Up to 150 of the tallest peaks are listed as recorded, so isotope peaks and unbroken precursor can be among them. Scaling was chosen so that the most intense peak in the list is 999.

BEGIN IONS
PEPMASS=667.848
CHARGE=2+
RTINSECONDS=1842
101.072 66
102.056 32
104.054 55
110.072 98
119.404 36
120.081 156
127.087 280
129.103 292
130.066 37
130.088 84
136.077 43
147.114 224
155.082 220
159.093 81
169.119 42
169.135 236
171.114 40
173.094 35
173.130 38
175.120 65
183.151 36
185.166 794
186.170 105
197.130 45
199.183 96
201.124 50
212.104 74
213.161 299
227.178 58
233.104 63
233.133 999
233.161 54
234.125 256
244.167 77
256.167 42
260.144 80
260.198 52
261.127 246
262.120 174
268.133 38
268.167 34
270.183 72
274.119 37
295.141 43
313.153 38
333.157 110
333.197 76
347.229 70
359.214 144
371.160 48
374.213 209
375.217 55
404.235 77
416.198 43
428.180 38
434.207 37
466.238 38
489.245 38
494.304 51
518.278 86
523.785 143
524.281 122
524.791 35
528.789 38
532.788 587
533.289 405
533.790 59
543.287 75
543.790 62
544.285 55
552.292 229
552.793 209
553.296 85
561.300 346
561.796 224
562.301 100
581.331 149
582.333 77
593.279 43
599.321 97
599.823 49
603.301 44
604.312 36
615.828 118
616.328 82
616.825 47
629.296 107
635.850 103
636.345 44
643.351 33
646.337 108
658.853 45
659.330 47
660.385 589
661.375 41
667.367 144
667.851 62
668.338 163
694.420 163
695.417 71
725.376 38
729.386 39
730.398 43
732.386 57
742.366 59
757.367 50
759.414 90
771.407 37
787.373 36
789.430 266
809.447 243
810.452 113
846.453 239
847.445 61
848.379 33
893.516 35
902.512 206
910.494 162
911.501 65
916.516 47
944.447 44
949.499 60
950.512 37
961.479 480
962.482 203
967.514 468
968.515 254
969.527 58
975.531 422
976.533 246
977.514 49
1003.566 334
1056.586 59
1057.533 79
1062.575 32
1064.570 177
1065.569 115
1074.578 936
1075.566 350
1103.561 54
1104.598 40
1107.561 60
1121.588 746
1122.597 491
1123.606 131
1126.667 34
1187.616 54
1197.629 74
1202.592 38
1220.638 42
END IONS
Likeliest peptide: M(+15.99)ILDSLQNAWK
Probability correct: 0.99
Other candidates: none in contention
Modified residues: oxidation on M1 | Intensity explained: 25% | Bonds covered: 9 of 10 | Protein: Protein translocase subunit SecY (secY, A0A8S0WWB5) | Protein positions: 1-11 | Taxon: Acididesulfobacillus acetoxydans
Peak annotations: imm(Q) = 101.072 | imm(M) = 104.054 | y(1)-H2O = 129.103 | y(1)-NH3 = 130.088 | y(1) = 147.114 | imm(W) = 159.093 | b(2)-CH4SO = 197.130 | a(2) = 233.133 | b(2) = 261.127 | y(2) = 333.197 | b(3) = 374.213 | b(3) 13C = 375.217 | y(3) = 404.235 | b(4) = 489.245 | y(4) = 518.278 | y(9)-H2O²⁺ = 528.789 | y(5)-NH3 = 629.296 | p-CH4SO²⁺ = 635.850 | y(5) = 646.337 | p-H2O²⁺ = 658.853 | p-NH3²⁺ = 659.330 | p²⁺ = 667.851 | y(6) = 759.414 | y(7) = 846.453 | y(8)-NH3 = 944.447 | y(8) = 961.479 | y(8) 13C = 962.482 | y(9)-NH3 = 1057.533 | y(9) = 1074.578
Probable second peptide in the scan: LVGPGTDLSFSIK/2 at m/z 667.38, with b(2) = 213.161 | y(2) = 260.198 | b(3) = 270.183 | y(3) = 347.229 | y(4) = 494.304 | y(5) = 581.331 | y(6) = 694.420 | y(7) = 809.447 | y(8) = 910.494 | y(9) = 967.514 | y(10) = 1064.570 | y(11) = 1121.588

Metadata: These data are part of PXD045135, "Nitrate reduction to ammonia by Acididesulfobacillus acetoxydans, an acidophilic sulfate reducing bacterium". Species of origin: Acididesulfobacillus acetoxydans. Conditions of this sample: strain: DSM 29876; material: cells; medium: anoxic basal medium with glycerol and yeast extract; time: mid-exponential phase; treatment: nitrate as electron acceptor (20 mM nitrate). enzyme=trypsin. Precursors were fragmented using HCD; instrument: Orbitrap Exploris 480.